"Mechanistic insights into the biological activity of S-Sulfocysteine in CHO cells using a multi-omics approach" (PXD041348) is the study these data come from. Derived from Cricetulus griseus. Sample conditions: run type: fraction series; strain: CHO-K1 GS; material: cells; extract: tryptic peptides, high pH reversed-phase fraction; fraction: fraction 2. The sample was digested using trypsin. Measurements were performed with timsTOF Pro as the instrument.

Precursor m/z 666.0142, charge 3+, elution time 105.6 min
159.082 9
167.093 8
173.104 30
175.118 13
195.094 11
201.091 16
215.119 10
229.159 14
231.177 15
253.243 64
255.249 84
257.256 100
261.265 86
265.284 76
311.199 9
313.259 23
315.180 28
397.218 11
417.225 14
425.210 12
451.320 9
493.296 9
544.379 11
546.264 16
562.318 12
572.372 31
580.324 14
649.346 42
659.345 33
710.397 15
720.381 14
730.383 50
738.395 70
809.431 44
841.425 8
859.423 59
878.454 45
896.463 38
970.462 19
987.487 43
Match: [TMTpro]-STSSAASLQEALENAGR, secure
PTMs: a TMTpro tag on the N-terminus
Monoisotopic mass: 1995.0194 Da
Bonds covered: 12 of 16
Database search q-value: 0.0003
Source protein: Nuclear pore complex protein Nup155 (Nup155, A0A8C2N6I4)
Protein's organism: Cricetulus griseus
Cleavage: one end was not made by the enzyme
Residues the ladder does not order: S1-T2, S4-A5, N14-G16
Annotated peaks: 175.118 is y1, 417.225 is y4, 546.264 is y5, 659.345 is y6, 730.383 is y7, 859.423 is y8, 987.487 is y9, 493.296 is b2, 580.324 is b3, 738.395 is b5, 809.431 is b6, 896.463 is b7, 841.425 is y8-18, 970.462 is y9-17, 562.318 is b3-18, 649.346 is b4-18, 720.381 is b5-18, 878.454 is b7-18, 710.397 is a5